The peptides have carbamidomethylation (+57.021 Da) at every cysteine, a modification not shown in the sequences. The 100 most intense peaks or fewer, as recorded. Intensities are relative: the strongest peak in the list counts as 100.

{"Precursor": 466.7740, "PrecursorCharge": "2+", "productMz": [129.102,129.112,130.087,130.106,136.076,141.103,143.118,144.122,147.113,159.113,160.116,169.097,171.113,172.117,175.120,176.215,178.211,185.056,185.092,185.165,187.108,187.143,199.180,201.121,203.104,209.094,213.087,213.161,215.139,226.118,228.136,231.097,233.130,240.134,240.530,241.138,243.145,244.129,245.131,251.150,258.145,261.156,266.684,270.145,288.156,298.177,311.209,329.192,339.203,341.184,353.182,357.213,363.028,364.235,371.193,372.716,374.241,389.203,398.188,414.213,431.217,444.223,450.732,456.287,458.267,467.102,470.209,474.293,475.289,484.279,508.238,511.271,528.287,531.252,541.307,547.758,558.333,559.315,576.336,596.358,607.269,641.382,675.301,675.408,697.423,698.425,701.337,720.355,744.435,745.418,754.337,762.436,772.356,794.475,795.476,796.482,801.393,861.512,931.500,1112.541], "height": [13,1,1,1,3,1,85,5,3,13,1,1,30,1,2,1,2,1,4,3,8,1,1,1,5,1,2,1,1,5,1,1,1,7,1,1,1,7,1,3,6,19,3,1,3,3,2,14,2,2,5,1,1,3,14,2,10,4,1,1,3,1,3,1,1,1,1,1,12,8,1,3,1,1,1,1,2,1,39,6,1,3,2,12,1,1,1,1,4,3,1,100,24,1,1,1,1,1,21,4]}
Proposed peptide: AVSVTTLNK
Confidence: firm
Modified residues: none
Formula: C40H73N11O14
Mass error: -0.4 ppm
Cleavages seen: 8 of 8
Precursor neutral mass: 931.533 Da
Residues the ladder does not order: none
Ion assignments: 129.102 = y1-H2O, 130.087 = y1-NH3, 130.106 = y1-H2O+i, 143.118 = a2, 144.122 = a2+i, 147.113 = y1, 159.113 = VS-CO internal, 160.116 = VS-CO internal+i, 169.097 = VS-H2O internal, 171.113 = b2, 172.117 = b2+i, 185.092 = TT-H2O internal, 187.108 = VS internal, 187.143 = TL-CO internal, 203.104 = TT internal, 215.139 = TL internal, 228.136 = LN internal, 240.134 = b3-H2O, 241.138 = b3-H2O+i, 243.145 = y2-H2O, 244.129 = y2-NH3, 245.131 = y2-NH3+i, 258.145 = b3, 261.156 = y2, 270.145 = SVT-H2O internal, 288.156 = SVT internal, 339.203 = b4-H2O, 357.213 = b4, 372.716 = y7-H2O(2+), 374.241 = y3, 389.203 = SVTT internal, 458.267 = b5, 475.289 = y4, 559.315 = b6, 576.336 = y5, 675.408 = y6, 744.435 = y7-H2O, 745.418 = y7-NH3, 762.436 = y7, 861.512 = y8

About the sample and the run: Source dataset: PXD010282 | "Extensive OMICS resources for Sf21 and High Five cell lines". The study covers Spodoptera frugiperda and Trichoplusia ni. Sample conditions: strain: High Five; material: cells; extract: tryptic peptides, high pH reversed-phase prefractionated; method: MaxQuant Andromeda peak list, HCD FTMS. The protease used was trypsin. Multiply charged fragments may be listed at their singly charged m/z, since the data were charge-deconvoluted.